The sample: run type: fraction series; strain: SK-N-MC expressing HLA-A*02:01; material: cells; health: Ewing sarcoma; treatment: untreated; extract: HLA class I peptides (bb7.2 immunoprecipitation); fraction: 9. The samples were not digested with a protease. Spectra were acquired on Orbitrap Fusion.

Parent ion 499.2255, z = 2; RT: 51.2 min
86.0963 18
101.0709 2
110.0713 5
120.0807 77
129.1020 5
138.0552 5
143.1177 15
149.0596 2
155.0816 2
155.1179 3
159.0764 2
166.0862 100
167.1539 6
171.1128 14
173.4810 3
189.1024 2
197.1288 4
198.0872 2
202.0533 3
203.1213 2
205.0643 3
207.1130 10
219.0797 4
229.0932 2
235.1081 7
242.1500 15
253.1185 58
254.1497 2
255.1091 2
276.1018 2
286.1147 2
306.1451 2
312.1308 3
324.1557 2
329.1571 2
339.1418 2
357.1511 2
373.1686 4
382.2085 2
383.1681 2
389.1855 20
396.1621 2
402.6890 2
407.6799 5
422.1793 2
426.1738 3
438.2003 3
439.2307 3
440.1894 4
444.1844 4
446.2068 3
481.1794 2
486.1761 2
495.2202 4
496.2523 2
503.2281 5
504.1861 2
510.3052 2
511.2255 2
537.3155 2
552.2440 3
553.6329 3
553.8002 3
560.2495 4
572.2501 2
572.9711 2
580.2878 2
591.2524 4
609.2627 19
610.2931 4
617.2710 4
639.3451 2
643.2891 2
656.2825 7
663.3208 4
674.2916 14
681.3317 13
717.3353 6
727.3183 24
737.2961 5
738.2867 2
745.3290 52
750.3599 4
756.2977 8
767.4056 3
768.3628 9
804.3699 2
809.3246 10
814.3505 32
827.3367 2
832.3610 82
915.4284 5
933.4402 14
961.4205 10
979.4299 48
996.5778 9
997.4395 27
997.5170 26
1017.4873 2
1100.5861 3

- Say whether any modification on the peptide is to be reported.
  Yes, this peptide has oxidation on M4.

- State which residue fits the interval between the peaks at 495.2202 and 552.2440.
  Difference 57.0238, in line with glycine (G) (residue mass 57.0215).

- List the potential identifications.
  GLAM(ox)GGGGGASF, probability 99%

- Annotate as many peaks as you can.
  y1 166.09
y2 253.12
y3 324.16
y5 438.20
y6 495.22
y7 552.24
y8 609.26
y9 756.30
y10 827.34
b2 171.11
b3 242.15
b4 389.19
b5 446.21
b6 503.23
b7 560.25
b8 617.27
b9 674.29
b10 745.33
b11 832.36
y2-H2O 235.11
y3-H2O 306.15
y8-H2O 591.25
y9-H2O 738.29
y10-H2O 809.32
b5-CH4SO 382.21
b6-CH4SO 439.23
b7-CH4SO 496.25
b9-CH4SO 610.29
b9-H2O 656.28
b10-CH4SO 681.33
b10-H2O 727.32
b11-CH4SO 768.36
b11-H2O 814.35
a2 143.12
a10 717.34
a11 804.37
precursor 997.44
internal AS 159.08
internal M(ox)G 205.06
internal AM(ox) 219.08
internal GGGG 229.09
internal AM(ox)G 276.10
imm(L/I) 86.10
imm(F) 120.08

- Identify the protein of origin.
  Heterogeneous nuclear ribonucleoprotein M (HNRNPM, P52272), residues 608 to 619.

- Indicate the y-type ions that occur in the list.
  y1, y2, y3, y5, y6, y7, y8, y9 and y10.

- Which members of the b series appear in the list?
  b2, b3, b4, b5, b6, b7, b8, b9, b10 and b11.

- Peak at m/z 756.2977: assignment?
  m/z 756.2977 is due to y9, that is, the last 9 residues (MGGGGGASF), charge 1+.